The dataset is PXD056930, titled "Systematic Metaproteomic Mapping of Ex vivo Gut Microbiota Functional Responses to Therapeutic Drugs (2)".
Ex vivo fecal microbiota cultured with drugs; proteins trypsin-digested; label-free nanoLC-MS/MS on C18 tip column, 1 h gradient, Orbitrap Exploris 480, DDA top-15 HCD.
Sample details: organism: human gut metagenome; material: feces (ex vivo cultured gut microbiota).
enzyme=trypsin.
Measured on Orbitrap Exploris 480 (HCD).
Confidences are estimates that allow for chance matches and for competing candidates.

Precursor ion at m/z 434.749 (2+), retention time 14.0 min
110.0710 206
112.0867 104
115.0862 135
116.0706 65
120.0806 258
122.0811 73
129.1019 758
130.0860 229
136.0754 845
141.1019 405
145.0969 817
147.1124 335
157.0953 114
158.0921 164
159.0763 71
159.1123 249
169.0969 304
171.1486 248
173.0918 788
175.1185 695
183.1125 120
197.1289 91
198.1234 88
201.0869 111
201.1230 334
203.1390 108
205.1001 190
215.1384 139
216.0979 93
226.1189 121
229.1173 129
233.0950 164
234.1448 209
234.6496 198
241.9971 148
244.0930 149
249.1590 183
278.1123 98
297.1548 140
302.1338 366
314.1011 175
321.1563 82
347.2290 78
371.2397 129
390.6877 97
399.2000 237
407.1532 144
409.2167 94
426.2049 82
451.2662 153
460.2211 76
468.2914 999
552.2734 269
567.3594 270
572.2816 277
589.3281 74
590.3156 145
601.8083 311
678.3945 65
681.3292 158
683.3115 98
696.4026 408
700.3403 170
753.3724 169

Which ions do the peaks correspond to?
175.1185 is y1 +R; 371.2397 is y3 +PV; 468.2914 is y4 +P; 234.6496 is y4++; 567.3594 is y5 +V; 696.4026 is y6 +E; 173.0918 is b2 +TA; 302.1338 is b3 +E; 158.0921 is y1-NH3; 451.2662 is y4-NH3; 678.3945 is y6-H2O; 145.0969 is a2; 112.0867 is imm R-NH3

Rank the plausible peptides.
TAEVPPVR
Assignment confidence: 0.99

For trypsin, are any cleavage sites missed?
Count: 0.

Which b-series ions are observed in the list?
b2 and b3.

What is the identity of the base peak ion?
The peak at m/z 468.2914 is the ion y4, which here means the last 4 residues (PPVR), charge 1+.

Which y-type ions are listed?
y1, y3, y4, y5 and y6.